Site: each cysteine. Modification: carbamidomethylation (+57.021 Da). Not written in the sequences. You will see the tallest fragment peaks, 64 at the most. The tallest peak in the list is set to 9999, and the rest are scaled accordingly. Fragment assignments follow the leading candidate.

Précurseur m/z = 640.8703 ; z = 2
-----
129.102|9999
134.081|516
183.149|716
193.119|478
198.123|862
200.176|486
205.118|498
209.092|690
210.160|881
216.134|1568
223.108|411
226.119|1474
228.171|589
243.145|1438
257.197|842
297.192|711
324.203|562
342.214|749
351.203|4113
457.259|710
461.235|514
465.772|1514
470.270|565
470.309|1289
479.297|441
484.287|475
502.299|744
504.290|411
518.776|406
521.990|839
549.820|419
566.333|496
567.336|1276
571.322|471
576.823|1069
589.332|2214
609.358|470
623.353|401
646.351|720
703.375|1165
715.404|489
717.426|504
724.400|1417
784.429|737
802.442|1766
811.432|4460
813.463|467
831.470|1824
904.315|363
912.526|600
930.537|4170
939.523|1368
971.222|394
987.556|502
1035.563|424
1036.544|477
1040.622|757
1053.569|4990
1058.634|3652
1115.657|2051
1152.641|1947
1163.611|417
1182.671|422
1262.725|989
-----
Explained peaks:
223.108: y2+
351.203: y3+
479.297: y4+
566.333: y5+
724.400: y7+
811.432: y8+
939.523: y9+
470.270: y9++
1053.569: y10+
1152.641: y11+
576.823: y11++
228.171: b2+
342.214: b3+
470.309: b4+
715.404: b7+
802.442: b8+
930.537: b9+
465.772: b9++
1058.634: b10+
1115.657: b11+
1035.563: y10-H2O+
1036.544: y10-NH3+
518.776: y10-NH3++
210.160: b2-H2O+
324.203: b3-H2O+
784.429: b8-H2O+
912.526: b9-H2O+
457.259: b9-NH3++
1040.622: b10-H2O+
549.820: b11-NH3++
200.176: a2+
198.123: KS-H2O internal
216.134: KS internal
243.145: NK internal
257.197: KK internal
Peptide matches:
1. KVNKSGTSKKGF (0.99)
Modified residues: none | Molecular formula: C56H97N17O17 | Calculated monoisotopic mass: 1279.7248 Da | Share of listed intensity explained: 61% | Organism: Caenorhabditis elegans | Measured neutral mass: 1279.726 Da | Order not fixed by the main ion series: G6-T7

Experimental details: Sample source (organism): Caenorhabditis elegans. Experimental condition: strain: syp-4::ha(ie29); gfp::cosa-1(meIs8); genotype: HA-tagged SYP-4, GFP-tagged COSA-1; material: meiotic nuclei from germline; time: young adult (48 hours after L1); medium: peptone-enriched nematode growth medium with E. coli OP50; treatment: bait: anti-HA antibody (SYP-4::HA); extract: anti-HA immunoprecipitation, in-gel digestion. enzyme=chymotrypsin.